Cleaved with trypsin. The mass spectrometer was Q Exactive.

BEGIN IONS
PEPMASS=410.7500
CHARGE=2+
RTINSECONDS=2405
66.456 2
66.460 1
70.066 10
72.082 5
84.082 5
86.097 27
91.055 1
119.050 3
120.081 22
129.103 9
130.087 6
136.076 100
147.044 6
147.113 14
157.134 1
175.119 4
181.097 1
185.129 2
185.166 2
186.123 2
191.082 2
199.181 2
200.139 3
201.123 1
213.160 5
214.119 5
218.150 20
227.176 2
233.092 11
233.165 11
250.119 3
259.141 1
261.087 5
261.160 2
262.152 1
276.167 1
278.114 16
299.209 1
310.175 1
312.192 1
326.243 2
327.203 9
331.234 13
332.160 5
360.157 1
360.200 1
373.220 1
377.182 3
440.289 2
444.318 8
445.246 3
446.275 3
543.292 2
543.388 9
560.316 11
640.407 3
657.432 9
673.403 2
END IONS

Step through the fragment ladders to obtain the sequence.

Since the precursor at m/z 410.7500 has charge 2+, its neutral mass is 819.485 Da.

Stepping through the y ions from the C-terminus, beginning from water plus a proton (19.018):
y1 147.113: +128.095 = K
y2 218.150: +71.037 = A
y3 331.234: +113.084 = L/I
y4 444.318: +113.084 = L/I
y5 543.388: +99.070 = V
y6 657.432: +114.044 = N
From the last y ion to the whole peptide (MH+): 163.06 = Y

b series, read from the N-terminus, beginning at a proton (1.007):
b2 278.114: +277.107 = a gap (could be N + Y, in either order)
b3 377.182: +99.068 = V

Assigned peptide YNVLIAK, theoretical mass 819.485 Da. The mass differences alone cannot distinguish L from I.

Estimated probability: 99%
Fragment matches: {"72.082": "imm(V)", "84.082": "imm(K-NH3)", "86.097": "imm(L/I)", "129.103": "y(1)-H2O+", "130.087": "y(1)-NH3+", "136.076": "imm(Y)", "147.113": "y(1)+", "157.134": "int IA-CO", "185.129": "int IA", "185.166": "int VL-CO", "186.123": "int NV-CO", "199.181": "int LI-CO", "200.139": "y(2)-H2O+", "201.123": "y(2)-NH3+", "213.160": "int VL", "214.119": "int NV", "218.150": "y(2)+", "227.176": "int LI", "250.119": "a(2)+", "261.087": "b(2)-NH3+", "278.114": "b(2)+", "326.243": "int VLI", "327.203": "int NVL", "331.234": "y(3)+", "360.157": "b(3)-NH3+", "377.182": "b(3)+", "440.289": "int NVLI", "444.318": "y(4)+", "543.388": "y(5)+", "640.407": "y(6)-NH3+", "657.432": "y(6)+"}